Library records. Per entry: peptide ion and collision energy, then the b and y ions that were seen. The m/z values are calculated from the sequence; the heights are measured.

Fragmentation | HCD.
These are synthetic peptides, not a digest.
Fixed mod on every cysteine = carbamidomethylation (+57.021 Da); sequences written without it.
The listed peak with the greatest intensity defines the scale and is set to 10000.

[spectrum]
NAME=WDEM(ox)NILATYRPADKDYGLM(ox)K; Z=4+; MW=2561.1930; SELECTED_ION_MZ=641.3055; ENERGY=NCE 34
(147.113, 1389) y1
(294.148, 2942) y2
(302.114, 1210) b2
(407.232, 485) y3
(431.156, 788) b3
(435.723, 264) y7²⁺
(464.254, 1726) y4
(525.261, 295) y13³⁺
(548.940, 591) y14³⁺
(578.192, 918) b4
(586.635, 611) y15³⁺
(627.317, 3198) y5
(655.332, 247) y11²⁺
(662.344, 622) y17³⁺
(692.234, 2114) b5
(736.864, 789) y12²⁺
(742.344, 1110) y6
(787.388, 3894) y13²⁺
(822.906, 10000) y14²⁺
(870.439, 2483) y7
(879.448, 7729) y15²⁺
(935.990, 581) y16²⁺
(993.012, 901) y17²⁺
(1066.529, 311) y18²⁺
(1153.556, 670) y10

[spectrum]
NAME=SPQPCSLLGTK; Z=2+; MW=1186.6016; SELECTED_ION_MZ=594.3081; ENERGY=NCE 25
(147.113, 212) y1
(185.092, 895) b2
(248.160, 150) y2
(305.182, 896) y3
(313.151, 1068) b3
(389.710, 209) y7²⁺
(410.203, 79) b4
(418.266, 443) y4
(438.236, 522) y8²⁺
(502.266, 975) y9²⁺
(531.350, 171) y5
(550.792, 1919) y10²⁺
(570.234, 92) b5
(618.382, 466) y6
(657.266, 23) b6
(770.350, 96) b7
(778.413, 440) y7
(875.466, 10000) y8
(883.434, 186) b8
(940.456, 34) b9
(1003.524, 1002) y9
(1041.503, 103) b10

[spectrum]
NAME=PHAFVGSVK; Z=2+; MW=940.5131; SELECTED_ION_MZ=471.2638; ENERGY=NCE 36
(147.113, 4146) y1
(235.119, 10000) b2
(246.181, 1519) y2
(306.156, 1135) b3
(333.213, 831) y3
(390.235, 2615) y4
(422.737, 4045) y8²⁺
(453.224, 786) b4
(489.303, 1941) y5
(552.293, 387) b5
(609.314, 723) b6
(636.372, 2854) y6
(696.346, 691) b7
(707.409, 5425) y7
(844.468, 1020) y8